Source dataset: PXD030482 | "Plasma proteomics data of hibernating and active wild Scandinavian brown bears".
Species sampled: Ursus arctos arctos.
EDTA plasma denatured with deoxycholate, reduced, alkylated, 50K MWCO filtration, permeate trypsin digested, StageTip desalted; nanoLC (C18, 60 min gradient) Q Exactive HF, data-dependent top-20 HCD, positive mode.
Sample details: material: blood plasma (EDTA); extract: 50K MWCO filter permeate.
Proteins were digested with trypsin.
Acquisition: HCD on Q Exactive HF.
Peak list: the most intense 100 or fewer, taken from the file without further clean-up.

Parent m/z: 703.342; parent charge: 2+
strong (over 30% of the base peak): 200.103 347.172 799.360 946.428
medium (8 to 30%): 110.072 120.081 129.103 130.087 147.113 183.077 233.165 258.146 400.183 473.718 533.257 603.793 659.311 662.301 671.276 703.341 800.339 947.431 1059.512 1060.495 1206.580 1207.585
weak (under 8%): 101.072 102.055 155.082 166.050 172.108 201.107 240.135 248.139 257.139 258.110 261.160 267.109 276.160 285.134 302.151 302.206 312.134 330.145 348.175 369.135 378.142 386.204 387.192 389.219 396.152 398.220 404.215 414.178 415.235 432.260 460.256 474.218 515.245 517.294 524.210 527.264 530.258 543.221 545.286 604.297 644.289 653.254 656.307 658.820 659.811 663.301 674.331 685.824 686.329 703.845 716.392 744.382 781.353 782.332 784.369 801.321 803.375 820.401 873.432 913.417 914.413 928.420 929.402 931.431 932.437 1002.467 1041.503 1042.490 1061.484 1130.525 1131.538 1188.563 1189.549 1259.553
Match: AQFIFHEEQEK
Probability correct: 99%
Close rivals: none
PTMs: none | Chemical formula: C64H92N16O20 | Monoisotopic mass: 1404.6674 Da | Explained intensity: 84% | Bond coverage: 9 of 10 | Observed mass: 1404.669 Da | Order not shown by the fragments: A1-Q2
Ions assigned: 101.07 = imm Q | 102.06 = imm E | 110.07 = imm H | 120.08 = imm F | 129.10 = y1-H2O | 130.09 = y1-NH3 | 147.11 = y1 | 172.11 = a2 | 183.08 = b2-NH3 | 200.10 = b2 | 201.11 = b2 isotope | 233.17 = internal FI-CO | 257.14 = internal FH-CO | 258.11 = internal EQ | 258.15 = y2-H2O | 261.16 = internal FI | 267.11 = internal HE | 285.13 = internal FH | 330.15 = b3-NH3 | 347.17 = b3 | 348.18 = b3 isotope | 378.14 = internal HEE-H2O | 386.20 = y3-H2O | 387.19 = y3-NH3 | 389.22 = internal QFI | 396.15 = internal HEE | 398.22 = internal IFH | 400.18 = y6²⁺ | 404.22 = y3 | 414.18 = internal FHE | 432.26 = a4 | 460.26 = b4 | 473.72 = y7²⁺ | 474.22 = y7²⁺ isotope | 515.25 = y4-H2O | 524.21 = internal HEEQ | 527.26 = internal IFHE | 530.26 = y8²⁺ | 533.26 = y4 | 543.22 = internal FHEE | 545.29 = internal FIFH | 603.79 = y9²⁺ | 604.30 = y9²⁺ isotope | 644.29 = y5-H2O | 658.82 = y10-H2O²⁺ | 659.31 = y10-NH3²⁺ | 659.81 = y10-NH3²⁺ isotope | 662.30 = y5 | 663.30 = y5 isotope | 703.34 = precursor²⁺ | 703.85 = precursor²⁺ isotope | 716.39 = a6 | 744.38 = b6 | 781.35 = y6-H2O | 782.33 = y6-NH3 | 799.36 = y6 | 873.43 = b7 | 928.42 = y7-H2O | 929.40 = y7-NH3 | 946.43 = y7 | 947.43 = y7 isotope | 1002.47 = b8 | 1041.50 = y8-H2O | 1042.49 = y8-NH3 | 1059.51 = y8 | 1130.53 = b9 | 1131.54 = b9 isotope | 1188.56 = y9-H2O | 1189.55 = y9-NH3 | 1206.58 = y9 | 1207.59 = y9 isotope